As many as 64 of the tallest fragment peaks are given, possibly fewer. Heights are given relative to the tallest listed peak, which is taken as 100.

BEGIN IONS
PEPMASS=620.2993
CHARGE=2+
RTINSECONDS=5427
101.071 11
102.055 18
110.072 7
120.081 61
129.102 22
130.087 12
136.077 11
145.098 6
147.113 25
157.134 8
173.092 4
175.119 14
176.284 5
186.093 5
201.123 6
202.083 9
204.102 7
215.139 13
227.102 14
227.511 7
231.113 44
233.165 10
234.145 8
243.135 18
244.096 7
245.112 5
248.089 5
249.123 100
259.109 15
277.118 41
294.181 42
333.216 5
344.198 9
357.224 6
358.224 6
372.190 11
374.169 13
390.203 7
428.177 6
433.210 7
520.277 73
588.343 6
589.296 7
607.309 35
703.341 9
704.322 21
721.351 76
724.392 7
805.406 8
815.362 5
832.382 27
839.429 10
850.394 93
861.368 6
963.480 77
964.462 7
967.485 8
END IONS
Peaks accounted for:
mz,ion
147.113,y1
294.181,y2
520.277,y4
607.309,y5
721.351,y6
850.394,y7
963.480,y8
277.118,b2
390.203,b3
129.102,y1-H2O
130.087,y1-NH3
589.296,y5-H2O
703.341,y6-H2O
704.322,y6-NH3
832.382,y7-H2O
259.109,b2-H2O
372.190,b3-H2O
102.055,a1
249.123,a2
202.083,int(NS)
215.139,int(LE-CO)
227.102,int(PE)
243.135,int(LE)
374.169,int(PEF)
428.177,int(ENSP)
120.081,immonium F
Sequence: EFLENSPEFK, 0.99
Elemental formula: C57H82N12O19; Calculated mass: 1238.5819 Da; Precursor error: +1.7 ppm; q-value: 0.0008; Order taken from the database: E1-F2, P7-E8

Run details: Derived from Saccharomyces cerevisiae. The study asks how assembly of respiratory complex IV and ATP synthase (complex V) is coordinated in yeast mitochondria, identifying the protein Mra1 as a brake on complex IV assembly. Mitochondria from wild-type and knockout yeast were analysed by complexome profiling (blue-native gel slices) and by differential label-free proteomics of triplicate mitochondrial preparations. The protease used was trypsin. The instrument used was Orbitrap Exploris 480.